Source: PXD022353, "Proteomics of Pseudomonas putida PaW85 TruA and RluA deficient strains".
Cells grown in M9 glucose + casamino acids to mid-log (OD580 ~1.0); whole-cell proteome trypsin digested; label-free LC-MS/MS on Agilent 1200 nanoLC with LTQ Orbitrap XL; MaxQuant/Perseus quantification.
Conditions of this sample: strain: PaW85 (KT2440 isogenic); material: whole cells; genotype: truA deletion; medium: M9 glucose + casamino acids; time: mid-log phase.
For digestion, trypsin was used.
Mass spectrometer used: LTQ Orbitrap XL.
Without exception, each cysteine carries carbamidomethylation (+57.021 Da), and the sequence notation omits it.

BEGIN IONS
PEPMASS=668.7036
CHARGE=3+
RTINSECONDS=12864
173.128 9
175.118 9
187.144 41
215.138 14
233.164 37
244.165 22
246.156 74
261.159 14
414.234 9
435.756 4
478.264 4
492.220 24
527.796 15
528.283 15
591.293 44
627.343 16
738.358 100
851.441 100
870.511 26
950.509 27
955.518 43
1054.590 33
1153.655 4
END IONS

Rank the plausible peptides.
TLQAIKDANVVIFVMDAR
Estimated probability: 99%

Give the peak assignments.
y1 at 175.12, a2 at 187.14, b2 at 215.14, int. IF-CO at 233.16, y2 at 246.16, int. IF at 261.16, b4 at 414.23, b9²⁺ at 478.26, y4 at 492.22, b10²⁺ at 527.80, y5 at 591.29, y6 at 738.36, y7 at 851.44, y8 at 950.51, b9 at 955.52, b10 at 1054.59, b11 at 1153.66